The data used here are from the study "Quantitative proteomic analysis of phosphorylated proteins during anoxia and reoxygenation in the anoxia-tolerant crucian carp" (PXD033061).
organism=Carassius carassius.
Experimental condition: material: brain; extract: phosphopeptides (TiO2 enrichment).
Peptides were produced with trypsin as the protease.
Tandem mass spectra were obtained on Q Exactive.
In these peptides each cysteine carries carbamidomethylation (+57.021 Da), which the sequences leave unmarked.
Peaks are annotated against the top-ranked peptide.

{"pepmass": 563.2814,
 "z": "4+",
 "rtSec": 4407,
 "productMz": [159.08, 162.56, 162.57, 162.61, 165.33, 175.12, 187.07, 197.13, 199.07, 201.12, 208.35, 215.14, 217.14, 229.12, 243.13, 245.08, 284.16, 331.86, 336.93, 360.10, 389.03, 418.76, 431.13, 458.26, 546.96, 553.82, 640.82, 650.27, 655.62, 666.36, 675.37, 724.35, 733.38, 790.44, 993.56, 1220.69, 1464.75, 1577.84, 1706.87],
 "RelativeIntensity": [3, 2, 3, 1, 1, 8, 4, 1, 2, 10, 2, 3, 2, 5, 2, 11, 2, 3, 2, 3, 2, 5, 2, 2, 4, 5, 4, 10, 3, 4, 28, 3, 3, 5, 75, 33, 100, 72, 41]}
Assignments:
175.12  y1
993.56  y8
331.86  y8+++
553.82  y9++
1220.69  y10
675.37  y11++
1464.75  y12
1577.84  y13
1706.87  y14
187.07  b2
666.36  y11-H2O++
159.08  a2
201.12  int(DL-CO)
215.14  int(LE-CO)
229.12  int(DL)
243.13  int(LE)
245.08  int(DE)
360.10  int(DED)
ID: ADEDLEIDENIPSREVHLR
Est. probability: 99%
PTMs: none | Precursor error: +1.8 ppm | Matched intensity: 87% | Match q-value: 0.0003 | Order not fixed by the main ion series: A1-D2, E3-L5, P12-L18